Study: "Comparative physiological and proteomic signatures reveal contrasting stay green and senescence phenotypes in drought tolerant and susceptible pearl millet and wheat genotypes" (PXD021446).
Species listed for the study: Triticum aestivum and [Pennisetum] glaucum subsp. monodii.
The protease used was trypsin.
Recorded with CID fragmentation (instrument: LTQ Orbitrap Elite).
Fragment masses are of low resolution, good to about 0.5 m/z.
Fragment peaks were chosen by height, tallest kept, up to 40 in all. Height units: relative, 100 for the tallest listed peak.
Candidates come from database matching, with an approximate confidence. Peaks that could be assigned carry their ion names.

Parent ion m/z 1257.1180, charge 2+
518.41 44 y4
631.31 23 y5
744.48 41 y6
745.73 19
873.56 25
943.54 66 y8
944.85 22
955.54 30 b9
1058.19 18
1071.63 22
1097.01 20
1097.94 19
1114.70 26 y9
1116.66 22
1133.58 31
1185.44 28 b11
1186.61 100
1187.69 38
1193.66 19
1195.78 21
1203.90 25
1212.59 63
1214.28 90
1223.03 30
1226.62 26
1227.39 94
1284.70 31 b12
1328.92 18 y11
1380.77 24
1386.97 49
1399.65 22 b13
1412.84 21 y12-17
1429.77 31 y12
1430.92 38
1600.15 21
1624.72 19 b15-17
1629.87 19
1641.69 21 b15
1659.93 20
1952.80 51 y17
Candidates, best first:
#1 IFQGDYSSGETVDK(carb)AQLIEDVR - fairly high, 90%
Molecular formula: C108H169N29O40; Explained intensity: 35%; Backbone bonds with an ion: 11 of 21; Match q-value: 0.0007; Observed mass: 2512.221 Da